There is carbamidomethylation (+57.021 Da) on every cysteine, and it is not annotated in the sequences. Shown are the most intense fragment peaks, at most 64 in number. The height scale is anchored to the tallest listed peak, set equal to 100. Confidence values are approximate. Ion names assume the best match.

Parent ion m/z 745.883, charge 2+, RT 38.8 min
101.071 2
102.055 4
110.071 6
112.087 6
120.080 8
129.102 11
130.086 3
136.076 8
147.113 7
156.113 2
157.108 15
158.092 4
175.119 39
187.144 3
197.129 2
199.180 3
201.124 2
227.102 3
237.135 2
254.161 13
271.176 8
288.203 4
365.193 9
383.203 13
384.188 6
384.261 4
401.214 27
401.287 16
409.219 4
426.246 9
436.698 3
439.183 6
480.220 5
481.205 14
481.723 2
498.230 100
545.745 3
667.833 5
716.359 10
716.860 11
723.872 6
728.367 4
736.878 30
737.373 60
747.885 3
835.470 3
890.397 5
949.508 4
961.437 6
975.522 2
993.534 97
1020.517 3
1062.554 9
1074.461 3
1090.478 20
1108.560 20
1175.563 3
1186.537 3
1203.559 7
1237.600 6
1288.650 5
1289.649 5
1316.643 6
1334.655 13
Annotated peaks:
y1: 175.119
y2: 288.203
y3: 401.287
y7: 835.470
y9: 993.534
y10: 1108.560
y11: 1237.600
y12: 1334.655
y12 2+: 667.833
b2: 254.161
b3: 383.203
b4: 498.230
b8: 890.397
b9: 961.437
b10: 1090.478
b10 2+: 545.745
b11: 1203.559
b12: 1316.643
y1-H2O: 157.108
y1-NH3: 158.092
y2-NH3: 271.176
y3-NH3: 384.261
y9-H2O: 975.522
b2-NH3: 237.135
b3-H2O: 365.193
b4-H2O: 480.220
b4-NH3: 481.205
b8-H2O 2+: 436.698
b11-NH3: 1186.537
a11: 1175.563
a12: 1288.650
parent-H2O 2+: 736.878
parent-NH3 2+: 737.373
internal PE: 227.102
immonium E: 102.055
immonium R-NH3: 112.087
immonium F: 120.080
a12 isotope: 1289.649
Proposed peptides:
#1 RPEN[Deamidated]GTSFAELLR (very strong)
Elemental formula: C64H103N19O22
Calculated mass: 1489.7525 Da
Backbone bonds with an ion: 10 of 12
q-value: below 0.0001
Order taken from the database: G5-T6, S7-F8

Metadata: Species: Prevotella intermedia ATCC 25611 = DSM 20706. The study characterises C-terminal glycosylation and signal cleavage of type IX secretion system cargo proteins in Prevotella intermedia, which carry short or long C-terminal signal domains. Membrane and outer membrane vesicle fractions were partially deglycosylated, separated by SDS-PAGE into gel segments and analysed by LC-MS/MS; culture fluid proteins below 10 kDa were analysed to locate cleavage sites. Experimental condition: strain: ATCC 25611; medium: brain-heart infusion and tryptic soy broth with hemin, vitamin K and cysteine; time: 24 h growth. Proteins were cut into peptides with trypsin. The instrument used was Orbitrap Fusion Lumos.